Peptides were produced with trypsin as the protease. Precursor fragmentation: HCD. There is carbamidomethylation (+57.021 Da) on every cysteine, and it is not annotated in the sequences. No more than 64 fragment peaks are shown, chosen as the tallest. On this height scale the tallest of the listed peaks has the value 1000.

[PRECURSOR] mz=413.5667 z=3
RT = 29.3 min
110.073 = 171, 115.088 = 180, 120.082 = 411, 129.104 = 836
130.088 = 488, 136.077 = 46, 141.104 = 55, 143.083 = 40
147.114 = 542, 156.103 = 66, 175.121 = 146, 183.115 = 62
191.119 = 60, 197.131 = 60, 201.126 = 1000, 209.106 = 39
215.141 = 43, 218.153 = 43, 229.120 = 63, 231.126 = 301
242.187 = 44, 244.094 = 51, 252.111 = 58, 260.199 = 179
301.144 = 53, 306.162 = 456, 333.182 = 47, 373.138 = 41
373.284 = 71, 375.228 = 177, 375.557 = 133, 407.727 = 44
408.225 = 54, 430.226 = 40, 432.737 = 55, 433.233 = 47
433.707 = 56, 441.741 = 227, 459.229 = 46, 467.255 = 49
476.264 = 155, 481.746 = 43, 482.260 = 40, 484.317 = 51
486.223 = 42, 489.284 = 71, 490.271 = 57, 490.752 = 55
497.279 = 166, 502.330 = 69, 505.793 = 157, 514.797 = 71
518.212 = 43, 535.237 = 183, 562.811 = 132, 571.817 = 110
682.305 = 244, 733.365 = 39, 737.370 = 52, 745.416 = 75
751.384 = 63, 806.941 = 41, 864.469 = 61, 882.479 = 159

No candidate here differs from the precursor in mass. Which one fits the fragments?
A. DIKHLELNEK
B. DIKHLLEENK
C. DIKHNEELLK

C, which is DIKHNEELLK.

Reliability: almost certain
Annotation: 110.073 immonium H, 129.104 y_1-H2O, 130.088 y_1-NH3, 147.114 y_1, 201.126 a_2, 229.120 b_2, 242.187 y_2-H2O, 244.094 int NE, 252.111 int HN, 260.199 y_2, 373.138 int NEE, 373.284 y_3, 432.737 y_7-H2O++, 433.233 y_7-NH3++, 433.707 b_7++, 441.741 y_7++, 476.264 b_4-H2O, 484.317 y_4-H2O, 486.223 int NEEL, 497.279 y_8-NH3++, 502.330 y_4, 505.793 y_8++, 737.370 b_6, 745.416 y_6, 864.469 y_7-H2O, 882.479 y_7